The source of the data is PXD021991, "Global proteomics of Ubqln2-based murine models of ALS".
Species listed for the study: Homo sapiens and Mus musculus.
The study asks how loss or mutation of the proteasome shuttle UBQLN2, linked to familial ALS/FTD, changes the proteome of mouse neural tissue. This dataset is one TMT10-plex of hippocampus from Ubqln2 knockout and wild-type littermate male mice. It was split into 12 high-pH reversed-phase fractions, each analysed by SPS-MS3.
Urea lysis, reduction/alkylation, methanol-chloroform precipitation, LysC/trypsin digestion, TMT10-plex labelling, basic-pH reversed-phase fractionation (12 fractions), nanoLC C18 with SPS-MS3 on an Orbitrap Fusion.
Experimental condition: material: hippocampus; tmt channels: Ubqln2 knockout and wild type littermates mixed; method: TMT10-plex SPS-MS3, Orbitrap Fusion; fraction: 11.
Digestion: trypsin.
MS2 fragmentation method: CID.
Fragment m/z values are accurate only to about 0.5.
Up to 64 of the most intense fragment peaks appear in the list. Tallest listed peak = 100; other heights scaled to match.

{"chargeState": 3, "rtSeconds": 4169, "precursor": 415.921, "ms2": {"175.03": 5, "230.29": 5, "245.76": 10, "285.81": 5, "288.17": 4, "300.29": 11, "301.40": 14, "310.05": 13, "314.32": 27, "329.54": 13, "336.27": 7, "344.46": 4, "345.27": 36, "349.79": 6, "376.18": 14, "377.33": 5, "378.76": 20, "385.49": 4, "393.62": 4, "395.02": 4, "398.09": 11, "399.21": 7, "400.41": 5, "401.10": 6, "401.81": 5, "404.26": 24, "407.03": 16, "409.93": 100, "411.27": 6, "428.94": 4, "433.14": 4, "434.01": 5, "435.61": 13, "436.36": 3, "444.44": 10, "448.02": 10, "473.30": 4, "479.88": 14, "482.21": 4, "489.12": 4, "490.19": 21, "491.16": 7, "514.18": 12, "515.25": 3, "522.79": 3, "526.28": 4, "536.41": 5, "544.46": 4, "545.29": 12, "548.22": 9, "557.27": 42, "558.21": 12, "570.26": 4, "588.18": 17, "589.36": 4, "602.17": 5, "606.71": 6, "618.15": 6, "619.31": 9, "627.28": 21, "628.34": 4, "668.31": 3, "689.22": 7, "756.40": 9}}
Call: [+229.1629]-RAAVETTLR
ID confidence: probable, 90%
Formula: C50[13C]4H97N16[15N]O16; Calculated mass: 1244.7404 Da; Intensity explained: 39%; Bonds covered: 4 of 8; From protein: Cingulin (CGN, Q9P2M7); Residues: 718-726; Neutral mass: 1244.741 Da
Fragment ions:
y1: 175.03
y4++: 245.76
y2: 288.17
y5++: 310.05
b4++: 314.32
b5++: 378.76
precursor-H2O+++: 409.93
b7++: 479.88
y4: 490.19
y4 M+1: 491.16
b8++: 536.41
y5: 619.31
b4: 627.28
b4 M+1: 628.34
b5: 756.40